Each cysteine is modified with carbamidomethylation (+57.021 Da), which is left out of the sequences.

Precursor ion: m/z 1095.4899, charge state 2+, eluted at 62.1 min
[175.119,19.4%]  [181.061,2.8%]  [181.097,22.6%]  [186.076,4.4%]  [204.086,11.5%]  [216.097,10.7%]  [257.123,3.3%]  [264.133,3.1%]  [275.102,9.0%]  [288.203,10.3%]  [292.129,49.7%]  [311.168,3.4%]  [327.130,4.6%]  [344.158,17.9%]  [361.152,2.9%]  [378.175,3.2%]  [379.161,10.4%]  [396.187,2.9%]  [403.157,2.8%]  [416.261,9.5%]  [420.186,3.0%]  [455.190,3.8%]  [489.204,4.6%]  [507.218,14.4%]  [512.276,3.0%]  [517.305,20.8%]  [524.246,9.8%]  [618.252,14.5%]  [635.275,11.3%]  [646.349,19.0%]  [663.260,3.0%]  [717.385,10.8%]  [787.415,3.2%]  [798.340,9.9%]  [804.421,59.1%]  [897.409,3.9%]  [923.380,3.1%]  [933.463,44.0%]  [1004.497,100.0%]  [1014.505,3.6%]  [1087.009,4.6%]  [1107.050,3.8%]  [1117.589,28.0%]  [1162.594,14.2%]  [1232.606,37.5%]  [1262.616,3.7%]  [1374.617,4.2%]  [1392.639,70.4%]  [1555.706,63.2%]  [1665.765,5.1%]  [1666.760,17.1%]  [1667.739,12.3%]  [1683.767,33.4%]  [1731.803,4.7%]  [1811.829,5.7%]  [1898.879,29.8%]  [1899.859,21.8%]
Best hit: YQSQQYCDIAESAETQLR
Confidence: 99%
Mods: only the fixed ones | Calculated mass: 2188.9695 Da | Explained intensity: 78% | Backbone bonds with an ion: 16 of 17 | Order not shown by the fragments: Y1-Q2
Matched peaks: 175.119 -> y1, 216.097 -> int(QS), 257.123 -> int(QQ), 264.133 -> a2, 275.102 -> b2-17, 288.203 -> y2, 292.129 -> b2, 344.158 -> int(QSQ), 361.152 -> b3-18, 379.161 -> b3, 416.261 -> y3, 420.186 -> int(QQY), 489.204 -> b4-18, 507.218 -> b4, 517.305 -> y4, 618.252 -> b5-17, 635.275 -> b5, 646.349 -> y5, 717.385 -> y6, 798.340 -> b6, 804.421 -> y7, 897.409 -> y15-18^2, 933.463 -> y8, 1004.497 -> y9, 1117.589 -> y10, 1232.606 -> y11, 1374.617 -> y12-18, 1392.639 -> y12, 1555.706 -> y13, 1665.765 -> y14-18, 1683.767 -> y14, 1811.829 -> y15

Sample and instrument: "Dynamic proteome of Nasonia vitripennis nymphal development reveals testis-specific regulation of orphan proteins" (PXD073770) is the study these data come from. The sample was obtained from Nasonia vitripennis. Proteolysis: trypsin. Instrument | Q Exactive HF.